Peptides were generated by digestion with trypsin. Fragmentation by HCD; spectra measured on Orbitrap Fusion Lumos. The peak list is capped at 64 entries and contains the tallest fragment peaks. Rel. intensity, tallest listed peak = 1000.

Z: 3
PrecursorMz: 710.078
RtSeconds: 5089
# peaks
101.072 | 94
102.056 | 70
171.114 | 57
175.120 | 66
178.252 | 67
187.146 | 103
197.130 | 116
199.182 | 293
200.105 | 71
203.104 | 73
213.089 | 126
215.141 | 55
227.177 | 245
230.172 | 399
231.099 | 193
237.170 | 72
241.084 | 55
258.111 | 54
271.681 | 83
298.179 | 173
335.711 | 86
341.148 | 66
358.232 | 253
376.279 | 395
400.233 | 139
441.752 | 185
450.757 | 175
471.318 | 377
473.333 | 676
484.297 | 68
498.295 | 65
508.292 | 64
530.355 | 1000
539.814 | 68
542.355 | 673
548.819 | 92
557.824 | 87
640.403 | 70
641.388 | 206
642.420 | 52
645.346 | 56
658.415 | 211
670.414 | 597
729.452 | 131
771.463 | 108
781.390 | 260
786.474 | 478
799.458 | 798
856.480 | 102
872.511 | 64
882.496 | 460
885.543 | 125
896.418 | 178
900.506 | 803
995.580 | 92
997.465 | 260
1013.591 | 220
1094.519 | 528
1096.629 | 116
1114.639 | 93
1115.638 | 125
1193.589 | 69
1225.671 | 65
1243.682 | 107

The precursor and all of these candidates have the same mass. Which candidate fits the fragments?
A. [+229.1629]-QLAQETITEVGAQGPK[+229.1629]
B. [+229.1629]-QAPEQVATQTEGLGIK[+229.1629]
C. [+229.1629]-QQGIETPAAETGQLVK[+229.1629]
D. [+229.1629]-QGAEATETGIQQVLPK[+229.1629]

[+229.1629]-QLAQETITEVGAQGPK[+229.1629], option A.

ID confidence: 99%
Peak labels: {"376.279": "y1", "473.333": "y2", "237.170": "y2^2", "530.355": "y3", "658.415": "y4", "729.452": "y5", "786.474": "y6", "885.543": "y7", "1115.638": "y9", "358.232": "b1", "471.318": "b2", "542.355": "b3", "670.414": "b4", "799.458": "b5", "900.506": "b6", "1013.591": "b7", "1114.639": "b8", "1243.682": "b9", "640.403": "y4-H2O", "641.388": "y4-NH3", "882.496": "b6-H2O", "995.580": "b7-H2O", "1096.629": "b8-H2O", "1225.671": "b9-H2O", "642.420": "a4", "771.463": "a5", "872.511": "a6", "187.146": "int(TI-CO)", "197.130": "int(TI-H2O)", "200.105": "int(AQ)", "203.104": "int(ET-CO)", "213.089": "int(ET-H2O)", "215.141": "int(TI)", "231.099": "int(ET)", "258.111": "int(QE)", "101.072": "immonium Q", "102.056": "immonium E", "230.172": "intact tag"}